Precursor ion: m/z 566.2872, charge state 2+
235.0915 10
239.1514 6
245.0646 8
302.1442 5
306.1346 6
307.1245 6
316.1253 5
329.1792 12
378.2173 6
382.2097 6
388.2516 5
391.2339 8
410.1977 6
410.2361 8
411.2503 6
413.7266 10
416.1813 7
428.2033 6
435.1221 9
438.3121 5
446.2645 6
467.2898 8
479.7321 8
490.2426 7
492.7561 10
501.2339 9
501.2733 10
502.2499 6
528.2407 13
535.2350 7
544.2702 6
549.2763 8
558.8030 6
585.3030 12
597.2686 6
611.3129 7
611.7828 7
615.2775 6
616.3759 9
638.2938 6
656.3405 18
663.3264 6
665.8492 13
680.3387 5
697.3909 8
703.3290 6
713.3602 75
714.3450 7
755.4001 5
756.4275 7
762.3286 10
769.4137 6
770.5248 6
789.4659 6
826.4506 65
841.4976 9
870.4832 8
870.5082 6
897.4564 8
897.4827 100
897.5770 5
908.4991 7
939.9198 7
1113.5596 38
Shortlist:
1. AGLKPMDLASE (confidence 99%)
PTMs: none
Calculated monoisotopic mass: 1130.5642 Da
Mass error: -3.8 ppm
Intensity explained: 41%
Bond coverage: 6 of 10
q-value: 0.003
Source protein: Ubiquinone biosynthesis protein COQ9 (CCNA_03405, A0A0H3CD66)
Species: Caulobacter vibrioides
Observed mass: 1130.560 Da
Residues the ladder does not order: A1-K4, M6-D7
Assignments:
235.0915 10 y2
239.1514 6 ?
245.0646 8 ?
302.1442 5 ?
306.1346 6 y3
307.1245 6 ?
316.1253 5 ?
329.1792 12 ?
378.2173 6 ?
382.2097 6 ?
388.2516 5 ?
391.2339 8 ?
410.1977 6 ?
410.2361 8 ?
411.2503 6 ?
413.7266 10 b8^2+
416.1813 7 ?
428.2033 6 ?
435.1221 9 ?
438.3121 5 ?
446.2645 6 ?
467.2898 8 b5
479.7321 8 ?
490.2426 7 ?
492.7561 10 b10^2+
501.2339 9 ?
501.2733 10 ?
502.2499 6 ?
528.2407 13 ?
535.2350 7 ?
544.2702 6 ?
549.2763 8 ?
558.8030 6 ?
585.3030 12 ?
597.2686 6 ?
611.3129 7 ?
611.7828 7 ?
615.2775 6 internal-PMDLAS
616.3759 9 ?
638.2938 6 ?
656.3405 18 ?
663.3264 6 ?
665.8492 13 ?
680.3387 5 ?
697.3909 8 ?
703.3290 6 ?
713.3602 75 b7
714.3450 7 ?
755.4001 5 ?
756.4275 7 ?
762.3286 10 y7
769.4137 6 ?
770.5248 6 ?
789.4659 6 ?
826.4506 65 b8
841.4976 9 ?
870.4832 8 ?
870.5082 6 ?
897.4564 8 ?
897.4827 100 b9
897.5770 5 ?
908.4991 7 ?
939.9198 7 ?
1113.5596 38 ?

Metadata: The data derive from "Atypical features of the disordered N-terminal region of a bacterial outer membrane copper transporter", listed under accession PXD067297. The sample derives from Caulobacter vibrioides NA1000. Conditions of this sample: strain: NA1000; medium: PYE. The protease here was trypsin. What were the spectra measured on? timsTOF Pro.